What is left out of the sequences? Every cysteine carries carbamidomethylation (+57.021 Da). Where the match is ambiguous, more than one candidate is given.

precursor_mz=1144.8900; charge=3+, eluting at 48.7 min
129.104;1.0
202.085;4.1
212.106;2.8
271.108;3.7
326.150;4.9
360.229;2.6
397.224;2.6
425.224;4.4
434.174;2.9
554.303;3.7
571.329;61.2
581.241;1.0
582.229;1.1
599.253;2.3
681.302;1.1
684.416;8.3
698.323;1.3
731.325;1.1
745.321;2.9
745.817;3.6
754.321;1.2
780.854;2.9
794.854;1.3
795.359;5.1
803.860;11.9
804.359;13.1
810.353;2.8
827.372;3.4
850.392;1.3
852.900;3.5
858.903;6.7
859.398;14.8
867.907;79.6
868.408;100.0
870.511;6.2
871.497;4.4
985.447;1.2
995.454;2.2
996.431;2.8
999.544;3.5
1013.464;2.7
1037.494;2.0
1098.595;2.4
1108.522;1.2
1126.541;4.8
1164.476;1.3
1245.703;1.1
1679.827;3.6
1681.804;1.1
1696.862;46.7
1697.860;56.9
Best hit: SMKEVDEQM[Oxidation]LSVQSKNSSYFVEWIPNNVK
Match confidence: 40%
Close rivals: SM[Oxidation]KEVDEQMLSVQSKNSSYFVEWIPNNVK - 20%; something unlisted - 40%
The site of the modification is ambiguous.
Assignments for the first candidate:
mz,ion
571.33,y5
1697.86,y14 13C
1696.86,y14
684.42,y6
326.15,int. PNN
425.22,int. PNNV
554.30,y5-NH3
1679.83,y14-NH3
999.54,y8
360.23,y3
129.10,y1-H2O

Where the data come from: The sample originates from Homo sapiens. Fragmentation type: HCD.